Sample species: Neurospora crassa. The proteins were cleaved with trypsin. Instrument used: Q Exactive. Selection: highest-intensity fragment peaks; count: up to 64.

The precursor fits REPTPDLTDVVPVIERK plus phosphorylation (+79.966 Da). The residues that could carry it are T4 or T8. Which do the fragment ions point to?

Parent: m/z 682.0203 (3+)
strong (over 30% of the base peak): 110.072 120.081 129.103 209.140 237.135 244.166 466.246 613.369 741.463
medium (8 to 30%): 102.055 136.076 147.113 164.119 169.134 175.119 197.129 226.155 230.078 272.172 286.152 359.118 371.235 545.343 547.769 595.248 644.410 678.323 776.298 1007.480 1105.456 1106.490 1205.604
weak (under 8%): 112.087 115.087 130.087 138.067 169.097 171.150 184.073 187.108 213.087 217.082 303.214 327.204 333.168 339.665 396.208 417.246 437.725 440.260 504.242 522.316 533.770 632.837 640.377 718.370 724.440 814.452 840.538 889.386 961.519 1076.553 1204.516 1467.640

For b6 at 776.298 and b7 at 889.386, T4 gives a match and placement on T8 gives none. The location is T4: REPT(ph)PDLTDVVPVIERK.

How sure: very high
Matched peaks:
* 741.463 = y6
* 129.103 = y1-H2O
* 466.246 = b4-H3PO4
* 371.235 = y6(2+)
* 776.298 = b6
* 147.113 = y1
* 1105.456 = b9
* 1007.480 = b9-H3PO4
* 545.343 = y4
* 286.152 = b2
* 644.410 = y5
* 102.055 = E immonium
* 678.323 = b6-H3PO4
* 130.087 = y1-NH3
* 840.538 = y7
* 504.242 = b9-H3PO4(2+)
* 303.214 = y2
* 339.665 = b6-H3PO4(2+)
* 889.386 = b7
* 396.208 = b7-H3PO4(2+)
* 724.440 = y6-NH3
* 1204.516 = b10
* 112.087 = R-NH3 immonium